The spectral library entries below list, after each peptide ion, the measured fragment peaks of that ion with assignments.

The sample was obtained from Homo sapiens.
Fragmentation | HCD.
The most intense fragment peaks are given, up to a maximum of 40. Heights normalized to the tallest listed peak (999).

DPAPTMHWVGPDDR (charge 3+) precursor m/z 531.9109
mz=110.072 | abundance=175 | label=Imm-H
mz=129.103 | abundance=117
mz=136.076 | abundance=182
mz=141.103 | abundance=168 | label=internal-PA-28
mz=159.092 | abundance=269 | label=Imm-W
mz=169.098 | abundance=123 | label=internal-PA
mz=175.120 | abundance=379 | label=y1
mz=181.098 | abundance=71 | label=internal-PT-18
mz=185.093 | abundance=559 | label=a2
mz=195.077 | abundance=83 | label=b2-18
mz=199.108 | abundance=80 | label=internal-PT
mz=203.122 | abundance=98
mz=213.088 | abundance=707 | label=b2
mz=224.104 | abundance=93
mz=266.114 | abundance=216 | label=b3-18
mz=269.107 | abundance=72 | label=internal-MH
mz=284.125 | abundance=413 | label=b3
mz=290.147 | abundance=762 | label=y2
mz=324.146 | abundance=79 | label=internal-HW
mz=431.227 | abundance=183
mz=437.538 | abundance=84 | label=y11(3+)
mz=439.213 | abundance=109
mz=467.209 | abundance=182 | label=internal-PTMH
mz=491.231 | abundance=208 | label=y8(2+)
mz=502.227 | abundance=158 | label=y4
mz=556.752 | abundance=80 | label=y9(2+)
mz=559.249 | abundance=999 | label=y5
mz=590.330 | abundance=78
mz=607.273 | abundance=110 | label=y10(2+)
mz=625.293 | abundance=79
mz=653.288 | abundance=201 | label=internal-PTMHW
mz=655.803 | abundance=735 | label=y11(2+)
mz=658.317 | abundance=680 | label=y6
mz=691.321 | abundance=224 | label=y12(2+)
mz=752.355 | abundance=144 | label=internal-PTMHWV
mz=814.479 | abundance=118
mz=832.460 | abundance=90
mz=844.396 | abundance=598 | label=y7
mz=901.516 | abundance=107
mz=981.457 | abundance=219 | label=y8
Confidence in the match: 99%

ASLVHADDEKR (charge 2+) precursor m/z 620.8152
mz=110.071 | abundance=174 | label=Imm-H
mz=129.102 | abundance=38
mz=136.087 | abundance=22
mz=139.740 | abundance=24
mz=163.934 | abundance=21
mz=166.856 | abundance=22
mz=175.118 | abundance=205 | label=y1
mz=198.912 | abundance=30
mz=209.103 | abundance=46 | label=internal-HA
mz=218.735 | abundance=23
mz=233.549 | abundance=30
mz=237.134 | abundance=40 | label=internal-VH
mz=254.149 | abundance=452 | label=b3-18
mz=272.160 | abundance=209 | label=b3
mz=273.587 | abundance=33
mz=284.009 | abundance=74
mz=303.212 | abundance=304 | label=y2
mz=331.979 | abundance=36
mz=343.231 | abundance=48 | label=a4
mz=371.227 | abundance=65 | label=b4
mz=432.255 | abundance=137 | label=y3
mz=435.706 | abundance=645 | label=y7(2+)
mz=454.318 | abundance=40
mz=463.265 | abundance=37
mz=480.293 | abundance=54 | label=a5
mz=485.239 | abundance=266 | label=y8(2+)
mz=507.975 | abundance=42
mz=508.288 | abundance=159 | label=b5
mz=541.780 | abundance=215 | label=y9(2+)
mz=547.280 | abundance=167 | label=y4
mz=568.197 | abundance=72
mz=585.295 | abundance=50 | label=y10(2+)
mz=611.809 | abundance=214 | label=precursor-18(2+)
mz=662.306 | abundance=169 | label=y5
mz=694.348 | abundance=66 | label=b7
mz=707.397 | abundance=54
mz=733.345 | abundance=643 | label=y6
mz=870.403 | abundance=999 | label=y7
mz=938.425 | abundance=63 | label=b9
mz=969.471 | abundance=150 | label=y8
Confidence in the match: 99%

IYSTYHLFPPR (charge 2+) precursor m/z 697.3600
mz=110.072 | abundance=107 | label=Imm-H
mz=129.103 | abundance=117
mz=136.076 | abundance=438 | label=Imm-Y
mz=175.120 | abundance=177 | label=y1
mz=204.136 | abundance=157
mz=249.161 | abundance=623 | label=a2
mz=272.174 | abundance=83 | label=y2
mz=277.119 | abundance=140
mz=277.155 | abundance=265 | label=b2
mz=304.168 | abundance=79
mz=346.177 | abundance=78 | label=b3-18
mz=348.157 | abundance=308
mz=351.206 | abundance=274
mz=352.199 | abundance=111 | label=y3-17
mz=369.226 | abundance=999 | label=y3
mz=383.723 | abundance=189 | label=y6(2+)
mz=389.241 | abundance=84
mz=395.236 | abundance=81
mz=422.242 | abundance=289
mz=447.227 | abundance=112 | label=b4-18
mz=467.232 | abundance=87
mz=515.780 | abundance=94 | label=y8(2+)
mz=516.295 | abundance=625 | label=y4
mz=559.296 | abundance=338 | label=y9(2+)
mz=601.394 | abundance=101
mz=602.299 | abundance=81
mz=629.380 | abundance=562 | label=y5
mz=640.828 | abundance=279 | label=y10(2+)
mz=688.370 | abundance=85 | label=precursor-18(2+)
mz=737.363 | abundance=87 | label=a6
mz=749.360 | abundance=81
mz=765.360 | abundance=216 | label=b6
mz=766.447 | abundance=590 | label=y6
mz=878.444 | abundance=148 | label=b7
mz=912.432 | abundance=87
mz=929.504 | abundance=306 | label=y7
mz=1025.515 | abundance=186 | label=b8
mz=1030.552 | abundance=206 | label=y8
mz=1117.585 | abundance=838 | label=y9
mz=1280.650 | abundance=152 | label=y10
Confidence in the match: 90%